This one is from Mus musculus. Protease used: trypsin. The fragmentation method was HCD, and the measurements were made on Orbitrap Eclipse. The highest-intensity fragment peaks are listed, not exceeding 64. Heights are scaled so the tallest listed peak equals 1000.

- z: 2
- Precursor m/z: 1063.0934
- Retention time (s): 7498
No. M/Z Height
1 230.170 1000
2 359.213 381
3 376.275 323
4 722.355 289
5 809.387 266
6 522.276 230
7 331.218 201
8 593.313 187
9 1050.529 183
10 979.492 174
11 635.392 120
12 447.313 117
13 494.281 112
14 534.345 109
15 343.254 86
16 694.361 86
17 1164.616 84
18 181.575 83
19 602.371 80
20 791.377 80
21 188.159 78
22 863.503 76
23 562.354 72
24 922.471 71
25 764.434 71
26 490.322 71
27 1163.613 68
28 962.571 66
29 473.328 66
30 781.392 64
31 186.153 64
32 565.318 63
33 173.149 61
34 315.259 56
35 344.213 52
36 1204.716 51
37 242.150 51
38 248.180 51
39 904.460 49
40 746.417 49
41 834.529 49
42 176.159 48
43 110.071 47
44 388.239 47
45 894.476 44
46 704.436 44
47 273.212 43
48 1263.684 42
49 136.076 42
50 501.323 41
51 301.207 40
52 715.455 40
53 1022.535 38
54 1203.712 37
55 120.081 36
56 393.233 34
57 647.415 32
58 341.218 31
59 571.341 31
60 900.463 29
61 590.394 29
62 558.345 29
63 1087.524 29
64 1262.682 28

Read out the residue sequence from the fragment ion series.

The precursor sits at m/z 1063.0934 with charge 2+, so the neutral mass is 2124.172 Da.

Reading from the C-terminal end, the y series starts at water plus a proton (19.018):
y1 376.275: +357.257 = K(+229.16)
y2 447.313: +71.038 = A
y3 534.345: +87.032 = S
y4 635.392: +101.047 = T
y5 764.434: +129.042 = E
y6 863.503: +99.069 = V
y7 962.571: +99.068 = V
y(n) 1203.712: +241.141 = a gap consistent with L/I + Q
Difference between MH+ and the last y ion: 921.47 = a gap of unknown composition

b ions: N-terminus first, starting mass one proton (1.007):
b1 359.213: +358.206 = E with the terminal +229.16
b2 522.276: +163.063 = Y
b3 593.313: +71.037 = A
b4 722.355: +129.042 = E
b5 809.387: +87.032 = S
b6 922.471: +113.084 = L/I
b7 979.492: +57.021 = G
b8 1050.529: +71.037 = A
b9 1163.613: +113.084 = L/I
b10 1262.682: +99.069 = V

We match the spectrum to (tmt)-EYAESIGAIVVETSAK(tmt), calculated mass 2124.172 Da. The ladders do not distinguish L from I.

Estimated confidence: 0.99
Ions assigned: y1 +K(tmt) = 376.275 | y2 +A = 447.313 | y3 +S = 534.345 | y4 +T = 635.392 | y5 +E = 764.434 | y6 +V = 863.503 | y7 +V = 962.571 | y10 +GAI = 1203.712 | b1 +(tmt)-E = 359.213 | b2 +Y = 522.276 | b3 +A = 593.313 | b4 +E = 722.355 | b5 +S = 809.387 | b6 +I = 922.471 | b7 +G = 979.492 | b8 +A = 1050.529 | b9 +I = 1163.613 | b10 +V = 1262.682 | y5-H2O = 746.417 | b5-H2O = 791.377 | b6-H2O = 904.460 | a1 = 331.218 | a2 = 494.281 | a3 = 565.318 | a4 = 694.361 | a5 = 781.392 | a6 = 894.476 | a8 = 1022.535 | int. IGA = 242.150 | int. GAIV = 341.218 | imm(Y) = 136.076 | intact tag = 230.170 | b9 iso1 = 1164.616 | y10 iso1 = 1204.716 | b10 iso1 = 1263.684